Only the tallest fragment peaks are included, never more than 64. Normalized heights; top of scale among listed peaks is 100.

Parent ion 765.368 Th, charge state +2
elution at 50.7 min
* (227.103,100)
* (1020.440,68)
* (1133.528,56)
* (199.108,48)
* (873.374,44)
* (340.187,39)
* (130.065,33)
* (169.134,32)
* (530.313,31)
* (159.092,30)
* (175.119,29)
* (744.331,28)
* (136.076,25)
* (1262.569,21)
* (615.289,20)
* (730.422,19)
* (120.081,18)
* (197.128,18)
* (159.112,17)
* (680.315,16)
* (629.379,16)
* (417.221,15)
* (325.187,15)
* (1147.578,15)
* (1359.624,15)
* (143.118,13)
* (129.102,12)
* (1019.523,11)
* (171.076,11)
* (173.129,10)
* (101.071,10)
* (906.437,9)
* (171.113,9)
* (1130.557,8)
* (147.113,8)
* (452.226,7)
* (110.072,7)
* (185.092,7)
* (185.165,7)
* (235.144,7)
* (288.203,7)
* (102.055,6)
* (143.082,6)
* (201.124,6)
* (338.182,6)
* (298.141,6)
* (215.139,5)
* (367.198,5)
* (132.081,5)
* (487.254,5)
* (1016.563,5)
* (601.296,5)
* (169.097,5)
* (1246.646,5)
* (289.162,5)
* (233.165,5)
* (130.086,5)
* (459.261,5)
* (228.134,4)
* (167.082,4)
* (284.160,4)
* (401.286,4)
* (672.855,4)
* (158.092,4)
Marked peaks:
y1: 175.119
y2: 338.182
y3: 452.226
y4: 615.289
y5: 744.331
y6: 873.374
y7: 1020.440
y8: 1133.528
y9: 1262.569
y10: 1359.624
y10++: 680.315
b2: 171.113
y1-NH3: 158.092
a2: 143.118
APE internal: 298.141
PEL internal: 340.187
PELF internal: 487.254
immonium E: 102.055
immonium F: 120.081
immonium Y: 136.076
Proposed peptide: VAPELFEEYNYR
Confidence in the match: 99%
Could also be: -
Modified residues: none
Formula: C71H100N16O22
Bond coverage: 10 of 11
Species: Drosophila melanogaster
Order taken from the database: V1-A2

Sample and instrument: The sample analysed here came from Drosophila melanogaster. Protease used: trypsin. Instrument: Q Exactive HF; fragmentation: HCD.